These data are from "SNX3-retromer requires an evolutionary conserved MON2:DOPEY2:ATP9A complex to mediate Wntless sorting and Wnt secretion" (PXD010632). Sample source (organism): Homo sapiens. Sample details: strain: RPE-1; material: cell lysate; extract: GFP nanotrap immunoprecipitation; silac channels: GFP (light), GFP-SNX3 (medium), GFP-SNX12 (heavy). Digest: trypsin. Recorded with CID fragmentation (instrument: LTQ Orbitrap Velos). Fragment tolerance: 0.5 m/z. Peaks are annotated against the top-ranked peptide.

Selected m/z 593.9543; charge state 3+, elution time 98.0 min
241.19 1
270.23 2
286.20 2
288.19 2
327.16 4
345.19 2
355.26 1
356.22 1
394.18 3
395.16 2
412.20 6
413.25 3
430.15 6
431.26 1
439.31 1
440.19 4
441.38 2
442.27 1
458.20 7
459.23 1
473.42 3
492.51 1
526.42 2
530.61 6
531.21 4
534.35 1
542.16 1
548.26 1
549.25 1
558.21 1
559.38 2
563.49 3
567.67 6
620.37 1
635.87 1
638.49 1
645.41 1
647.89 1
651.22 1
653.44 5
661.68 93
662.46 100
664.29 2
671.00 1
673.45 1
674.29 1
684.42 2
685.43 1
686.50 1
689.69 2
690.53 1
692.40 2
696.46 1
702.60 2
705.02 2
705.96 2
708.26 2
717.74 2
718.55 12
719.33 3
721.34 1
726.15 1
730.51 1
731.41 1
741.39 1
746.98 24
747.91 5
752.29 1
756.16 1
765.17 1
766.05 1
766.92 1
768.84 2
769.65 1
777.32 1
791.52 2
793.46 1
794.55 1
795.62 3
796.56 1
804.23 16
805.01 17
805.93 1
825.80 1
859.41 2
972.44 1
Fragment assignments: 327.16 is b4-H2O | 345.19 is b4 | 430.15 is a5 | 440.19 is b5-H2O | 441.38 is b5-H2O iso1 | 458.20 is b5 | 459.23 is b5 iso1 | 661.68 is y10++ | 718.55 is y11++ | 746.98 is y12++ | 804.23 is y13++
Call: GDDGIFDDNFIEER[Label:13C(6)]K[Label:2H(4)] [almost certain, 99%]
PTMs: a heavy SILAC label on R14 and a SILAC label on K15; Molecular formula: C70[13C]6H108[2H]4N20O29; Monoisotopic mass: 1778.8356 Da; Error: +3.0 ppm; Bond coverage: 4 of 14; Source protein: Sorting nexin-3 (SNX3, O60493); Organism: Homo sapiens; Precursor neutral mass: 1778.841 Da